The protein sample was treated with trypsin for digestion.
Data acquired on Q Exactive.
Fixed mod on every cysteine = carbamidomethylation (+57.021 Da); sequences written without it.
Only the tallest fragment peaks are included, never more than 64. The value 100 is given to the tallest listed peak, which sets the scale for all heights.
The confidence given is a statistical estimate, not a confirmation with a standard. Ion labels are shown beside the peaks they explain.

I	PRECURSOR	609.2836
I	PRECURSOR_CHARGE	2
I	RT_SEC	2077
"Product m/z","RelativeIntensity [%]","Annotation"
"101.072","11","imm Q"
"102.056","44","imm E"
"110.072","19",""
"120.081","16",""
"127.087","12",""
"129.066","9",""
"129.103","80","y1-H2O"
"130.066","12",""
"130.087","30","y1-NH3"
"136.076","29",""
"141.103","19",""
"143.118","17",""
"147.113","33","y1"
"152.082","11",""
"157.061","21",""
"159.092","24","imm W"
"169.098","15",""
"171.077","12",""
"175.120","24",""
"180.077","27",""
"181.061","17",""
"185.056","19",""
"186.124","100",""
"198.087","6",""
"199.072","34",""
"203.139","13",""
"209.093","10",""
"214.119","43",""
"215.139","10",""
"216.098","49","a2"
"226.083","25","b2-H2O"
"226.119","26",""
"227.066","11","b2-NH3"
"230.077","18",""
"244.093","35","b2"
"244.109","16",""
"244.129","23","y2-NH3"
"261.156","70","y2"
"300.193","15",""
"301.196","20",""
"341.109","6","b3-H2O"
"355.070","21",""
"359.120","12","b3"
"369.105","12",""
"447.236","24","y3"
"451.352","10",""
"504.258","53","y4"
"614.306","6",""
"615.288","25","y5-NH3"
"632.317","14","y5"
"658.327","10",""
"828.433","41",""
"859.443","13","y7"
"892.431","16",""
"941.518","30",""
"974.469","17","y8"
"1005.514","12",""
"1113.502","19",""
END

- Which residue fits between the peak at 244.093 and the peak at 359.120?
  Difference 115.027, in line with aspartate (D) (residue mass 115.027).

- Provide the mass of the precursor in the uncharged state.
  Neutral mass = 2 × (m/z − 1.00728) = 1216.553 Da.

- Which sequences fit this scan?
  NEDNLQGWNK
Probability correct: 99%
Could also be: nothing close

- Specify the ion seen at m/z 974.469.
  The ion at m/z 974.469 is y8, corresponding to the last 8 residues (DNLQGWNK), charge 1+.

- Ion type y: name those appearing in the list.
  y1, y2, y3, y4, y5, y7 and y8.

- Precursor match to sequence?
  A theoretical m/z of 609.2809 puts the error at +4.4 ppm.

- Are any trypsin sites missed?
  No missed sites.